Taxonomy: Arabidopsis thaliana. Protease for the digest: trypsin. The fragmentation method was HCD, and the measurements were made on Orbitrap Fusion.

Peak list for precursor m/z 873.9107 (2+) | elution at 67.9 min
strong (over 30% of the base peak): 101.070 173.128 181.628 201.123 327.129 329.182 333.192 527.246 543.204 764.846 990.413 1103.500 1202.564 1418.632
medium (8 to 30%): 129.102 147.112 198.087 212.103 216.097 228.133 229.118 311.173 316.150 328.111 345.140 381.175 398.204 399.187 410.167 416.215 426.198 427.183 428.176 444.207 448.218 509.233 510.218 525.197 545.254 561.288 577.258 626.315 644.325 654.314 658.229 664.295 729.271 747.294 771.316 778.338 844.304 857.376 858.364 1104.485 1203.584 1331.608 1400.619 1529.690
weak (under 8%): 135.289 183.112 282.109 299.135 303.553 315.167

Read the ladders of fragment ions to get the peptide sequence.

The uncharged mass of the precursor at m/z 873.9107 (2+) is 1745.807 Da.

y ladder as read from the C-terminus, with water plus a proton (19.018) as the base:
y1 147.112: +128.094 = K
y2 333.192: +186.080 = W
y3 448.218: +115.026 = D
y4 577.258: +129.040 = E
y5 664.295: +87.037 = S
y6 778.338: +114.043 = N
y8 990.413: +212.075 = a mass that would fit D + P
y9 1103.500: +113.087 = L/I
y10 1202.564: +99.064 = V
y11 1331.608: +129.044 = E
y12 1418.632: +87.024 = S
MH+ - last y ion: 328.18 = a gap (residues unknown)

b ladder, starting at 1.007 for a proton, read from the N-terminus:
b2 201.123: +200.116 = a mass that would fit L/I + S, or T + V
b3 329.182: +128.059 = Q
b4 416.215: +87.033 = S
b5 545.254: +129.039 = E
b6 644.325: +99.071 = V

Partial sequence: (200.116 Da)QSEVL(212.075 Da)NSEDWK. Mass does not tell L from I, so L stands for either.

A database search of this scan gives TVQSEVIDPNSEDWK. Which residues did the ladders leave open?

200.116 Da is TV, whose residues add up to 200.116.
212.075 Da is DP, whose residues add up to 212.080.
The whole peptide comes to 1745.811 Da, against 1745.807 measured.

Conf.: confident, 99%
Marked peaks: 147.112 [y1], 333.192 [y2], 448.218 [y3], 577.258 [y4], 664.295 [y5], 778.338 [y6], 990.413 [y8], 1103.500 [y9], 1202.564 [y10], 1331.608 [y11], 1418.632 [y12], 201.123 [b2], 329.182 [b3], 416.215 [b4], 545.254 [b5], 644.325 [b6], 129.102 [y1-H2O], 857.376 [y7-H2O], 858.364 [y7-NH3], 1400.619 [y12-H2O], 764.846 [y13-H2O 2+], 183.112 [b2-H2O], 311.173 [b3-H2O], 398.204 [b4-H2O], 399.187 [b4-NH3], 527.246 [b5-H2O], 626.315 [b6-H2O], 173.128 [a2], 198.087 [int(QS-H2O)], 212.103 [int(PN)], 216.097 [int(QS)], 228.133 [int(VQ)], 229.118 [int(EV)], 299.135 [int(PNS)], 315.167 [int(VQS)], 316.150 [int(SEV)], 327.129 [int(DPN)], 345.140 [int(QSE)], 428.176 [int(PNSE)], 444.207 [int(VQSE)], 543.204 [int(PNSED)], 101.070 [imm Q]